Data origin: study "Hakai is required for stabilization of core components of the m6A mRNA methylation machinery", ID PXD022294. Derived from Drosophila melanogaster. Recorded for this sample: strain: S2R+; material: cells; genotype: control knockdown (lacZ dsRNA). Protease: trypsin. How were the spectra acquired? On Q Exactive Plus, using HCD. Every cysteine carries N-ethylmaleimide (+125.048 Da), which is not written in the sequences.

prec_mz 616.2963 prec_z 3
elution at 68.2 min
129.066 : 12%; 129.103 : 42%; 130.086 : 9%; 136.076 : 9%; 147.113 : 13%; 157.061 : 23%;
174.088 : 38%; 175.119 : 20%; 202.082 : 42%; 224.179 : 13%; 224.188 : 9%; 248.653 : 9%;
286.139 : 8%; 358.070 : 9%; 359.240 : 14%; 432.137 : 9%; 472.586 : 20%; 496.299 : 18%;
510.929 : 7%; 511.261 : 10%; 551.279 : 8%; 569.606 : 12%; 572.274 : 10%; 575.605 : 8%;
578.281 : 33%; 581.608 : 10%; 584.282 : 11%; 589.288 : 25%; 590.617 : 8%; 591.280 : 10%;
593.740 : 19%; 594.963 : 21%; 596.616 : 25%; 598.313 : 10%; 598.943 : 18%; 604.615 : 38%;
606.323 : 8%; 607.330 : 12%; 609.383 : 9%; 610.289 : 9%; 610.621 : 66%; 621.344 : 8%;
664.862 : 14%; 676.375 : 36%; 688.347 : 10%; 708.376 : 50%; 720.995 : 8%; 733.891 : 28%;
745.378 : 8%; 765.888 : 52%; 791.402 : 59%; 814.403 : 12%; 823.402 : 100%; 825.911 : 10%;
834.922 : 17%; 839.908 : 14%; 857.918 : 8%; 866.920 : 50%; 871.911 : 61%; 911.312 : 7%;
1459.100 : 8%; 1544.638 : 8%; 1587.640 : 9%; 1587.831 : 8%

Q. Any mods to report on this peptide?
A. Yes, the peptide is modified: oxidation on M11.

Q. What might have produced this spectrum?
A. NSDDSSVRETM(+15.99)LHALR - secure

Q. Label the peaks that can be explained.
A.
y(1) +R	175.119
y(3) +AL	359.240
y(4) +H	496.299
y(4)^2	248.653
y(5) +L	609.383
y(10)^2	621.344
y(11)^2 +S	664.862
y(12)^2 +S	708.376
y(13)^2 +D	765.888
y(13)^3	510.929
y(14)^2 +D	823.402
y(15)^2 +S	866.920
y(15)^3	578.281
b(2) +NS	202.082
b(4) +DD	432.137
y(12)-CH4SO^2	676.375
y(13)-CH4SO^2	733.891
y(14)-CH4SO^2	791.402
y(14)-H2O^2	814.403
y(15)-CH4SO^2	834.922
y(15)-H2O^2	857.918
a(2)	174.088
p-CH4SO^3	594.963
p-H2O^3	610.289
p-NH3^3	610.621
y(13)^3 13C	511.261